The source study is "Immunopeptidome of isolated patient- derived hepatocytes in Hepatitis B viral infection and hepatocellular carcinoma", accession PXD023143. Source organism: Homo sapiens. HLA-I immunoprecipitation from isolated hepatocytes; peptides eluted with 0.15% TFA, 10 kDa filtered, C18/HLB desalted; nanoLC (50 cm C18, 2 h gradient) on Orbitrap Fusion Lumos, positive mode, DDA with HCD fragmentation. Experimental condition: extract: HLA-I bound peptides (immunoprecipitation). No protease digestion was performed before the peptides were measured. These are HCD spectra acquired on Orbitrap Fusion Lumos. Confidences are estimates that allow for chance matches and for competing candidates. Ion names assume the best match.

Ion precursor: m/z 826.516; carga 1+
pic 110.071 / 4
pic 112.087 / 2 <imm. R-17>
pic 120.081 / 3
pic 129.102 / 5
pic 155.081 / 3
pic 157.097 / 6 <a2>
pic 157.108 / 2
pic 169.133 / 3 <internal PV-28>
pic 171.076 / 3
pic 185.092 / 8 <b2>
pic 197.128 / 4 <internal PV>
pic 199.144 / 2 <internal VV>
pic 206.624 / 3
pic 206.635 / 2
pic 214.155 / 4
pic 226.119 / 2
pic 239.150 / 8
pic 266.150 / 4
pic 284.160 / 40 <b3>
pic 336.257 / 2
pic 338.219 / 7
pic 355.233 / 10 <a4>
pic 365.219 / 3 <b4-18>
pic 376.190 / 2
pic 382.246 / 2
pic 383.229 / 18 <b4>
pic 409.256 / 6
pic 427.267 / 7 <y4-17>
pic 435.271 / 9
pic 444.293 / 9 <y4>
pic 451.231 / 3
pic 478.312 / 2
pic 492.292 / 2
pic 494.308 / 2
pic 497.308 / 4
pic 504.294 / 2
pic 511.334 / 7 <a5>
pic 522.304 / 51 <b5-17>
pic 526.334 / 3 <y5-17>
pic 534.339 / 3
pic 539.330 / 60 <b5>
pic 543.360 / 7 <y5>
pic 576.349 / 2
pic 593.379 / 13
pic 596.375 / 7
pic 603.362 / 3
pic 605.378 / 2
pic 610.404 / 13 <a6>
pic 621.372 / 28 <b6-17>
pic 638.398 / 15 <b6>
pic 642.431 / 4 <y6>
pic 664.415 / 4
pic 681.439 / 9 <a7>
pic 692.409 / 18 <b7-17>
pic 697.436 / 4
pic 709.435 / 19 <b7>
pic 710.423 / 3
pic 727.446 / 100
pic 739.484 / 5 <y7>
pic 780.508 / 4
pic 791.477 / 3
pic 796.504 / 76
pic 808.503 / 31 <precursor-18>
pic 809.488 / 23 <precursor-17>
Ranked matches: {"SPVVRVAV": 0.99}
PTMs: none; Cleavages seen: 7 of 7; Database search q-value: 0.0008; Observed mass: 825.509 Da